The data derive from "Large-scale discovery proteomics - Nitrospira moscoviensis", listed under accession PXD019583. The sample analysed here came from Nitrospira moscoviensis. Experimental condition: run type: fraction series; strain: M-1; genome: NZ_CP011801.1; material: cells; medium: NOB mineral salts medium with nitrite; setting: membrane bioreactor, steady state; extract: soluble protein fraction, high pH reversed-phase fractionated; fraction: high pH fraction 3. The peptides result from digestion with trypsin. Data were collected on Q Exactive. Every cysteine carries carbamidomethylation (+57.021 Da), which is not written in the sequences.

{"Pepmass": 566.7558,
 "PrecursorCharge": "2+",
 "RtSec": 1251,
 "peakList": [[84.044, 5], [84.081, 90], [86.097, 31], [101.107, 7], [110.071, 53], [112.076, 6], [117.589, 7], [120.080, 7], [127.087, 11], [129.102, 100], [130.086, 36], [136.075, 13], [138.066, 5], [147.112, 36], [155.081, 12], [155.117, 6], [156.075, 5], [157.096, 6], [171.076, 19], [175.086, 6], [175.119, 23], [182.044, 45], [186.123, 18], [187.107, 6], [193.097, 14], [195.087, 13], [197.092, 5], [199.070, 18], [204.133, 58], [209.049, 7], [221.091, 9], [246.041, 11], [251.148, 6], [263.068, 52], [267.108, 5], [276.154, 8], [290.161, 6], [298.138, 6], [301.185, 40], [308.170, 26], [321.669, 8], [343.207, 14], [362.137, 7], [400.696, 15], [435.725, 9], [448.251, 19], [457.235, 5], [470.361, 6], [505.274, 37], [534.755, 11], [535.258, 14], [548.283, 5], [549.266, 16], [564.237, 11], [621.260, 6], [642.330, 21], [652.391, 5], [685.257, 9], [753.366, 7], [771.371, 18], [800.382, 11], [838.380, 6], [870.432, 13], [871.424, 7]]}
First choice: DM(ox)VEHGPFGK [firm, 99%]
Modified residues: oxidation on M2; Molecular formula: C49H73N13O16S; Calculated mass: 1131.5019 Da; Mass error: -4.3 ppm; Intensity explained: 61%; Backbone bonds with an ion: 7 of 9; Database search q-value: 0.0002; Source protein: 2-oxoacid:ferredoxin oxidoreductase, beta subunit (forB, A0A0K2G8D4); Species: Nitrospira moscoviensis; Neutral mass: 1131.497 Da; Order taken from the database: D1-M2, P7-F8
Peak labels: imm(E-H2O) (84.044), imm(K-NH3) (84.081), imm(K) (101.107), imm(H) (110.071), imm(F) (120.080), y1-H2O (129.102), y1-NH3 (130.086), y1 (147.112), y2-H2O (186.123), y2-NH3 (187.107), b2-CH4SO (199.070), y2 (204.133), b2 (263.068), b3-CH4SO (298.138), y6++ (321.669), b3 (362.137), y8++ (435.725), y4 (448.251), y5 (505.274), p-CH4SO++ (534.755), p-CH4SO++ isotope (535.258), b5-CH4SO (564.237), b6-CH4SO (621.260), y6 (642.330), b6 (685.257), y7-H2O (753.366), y7 (771.371), y8 (870.432)